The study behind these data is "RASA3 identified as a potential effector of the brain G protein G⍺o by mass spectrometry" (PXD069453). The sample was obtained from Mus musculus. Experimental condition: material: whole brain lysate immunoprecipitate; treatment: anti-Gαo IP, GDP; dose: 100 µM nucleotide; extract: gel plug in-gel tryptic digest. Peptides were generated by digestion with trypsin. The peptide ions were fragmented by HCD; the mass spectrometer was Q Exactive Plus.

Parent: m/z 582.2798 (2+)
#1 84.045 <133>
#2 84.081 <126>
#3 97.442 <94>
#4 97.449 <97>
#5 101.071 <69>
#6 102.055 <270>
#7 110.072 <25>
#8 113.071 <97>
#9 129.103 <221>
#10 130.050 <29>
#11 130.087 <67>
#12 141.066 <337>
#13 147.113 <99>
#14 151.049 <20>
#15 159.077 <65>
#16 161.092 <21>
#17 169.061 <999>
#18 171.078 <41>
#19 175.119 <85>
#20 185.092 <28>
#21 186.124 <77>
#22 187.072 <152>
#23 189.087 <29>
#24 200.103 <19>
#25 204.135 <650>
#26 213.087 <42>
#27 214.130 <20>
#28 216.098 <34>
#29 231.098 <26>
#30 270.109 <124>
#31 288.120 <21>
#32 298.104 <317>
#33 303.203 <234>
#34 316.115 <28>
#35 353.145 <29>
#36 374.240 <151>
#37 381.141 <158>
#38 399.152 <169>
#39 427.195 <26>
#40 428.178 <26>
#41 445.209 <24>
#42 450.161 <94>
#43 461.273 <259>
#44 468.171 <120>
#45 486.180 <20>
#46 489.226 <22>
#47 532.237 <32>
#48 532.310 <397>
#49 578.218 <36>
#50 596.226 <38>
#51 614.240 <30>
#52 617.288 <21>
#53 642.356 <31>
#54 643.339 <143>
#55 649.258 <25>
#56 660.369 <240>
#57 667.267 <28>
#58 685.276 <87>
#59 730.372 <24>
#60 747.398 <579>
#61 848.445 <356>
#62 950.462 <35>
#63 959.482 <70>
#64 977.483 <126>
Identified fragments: y1 (147.113), y2 (204.135), y3 (303.203), y4 (374.240), y5 (461.273), y6 (532.310), y7 (660.369), y8 (747.398), y9 (848.445), y10 (977.483), b1 (130.050), b2 (187.072), b3 (316.115), y1-H2O (129.103), y1-NH3 (130.087), y2-H2O (186.124), y7-H2O (642.356), y7-NH3 (643.339), y8-NH3 (730.372), y10-H2O (959.482), b2-H2O (169.061), b3-H2O (298.104), b4-H2O (399.152), b5-H2O (486.180), b6-H2O (614.240), b7-H2O (685.276), a1 (102.055), a2 (159.077), a3 (288.120), int TS-CO (161.092), int TS-H2O (171.078), int TS (189.087), int QA (200.103), int ET-H2O (213.087), int SQ (216.098), int ET (231.098), Imm-E-H2O (84.045), Imm-K-NH3 (84.081), Imm-Q (101.071)
Best match: [Acetyl]-SGETSQASAVGK
Confidence in the match: 85%
Mods: acetylation on the N-terminus; Calculated mass: 1162.5466 Da; Precursor error: -1.3 ppm; Share of listed intensity explained: 80%; Backbone bonds with an ion: 11 of 11; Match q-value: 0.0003; From protein: Ankyrin-2 (Ank2, Q8C8R3); Position in protein: 1628-1639; Protein's organism: Mus musculus; Order taken from the database: none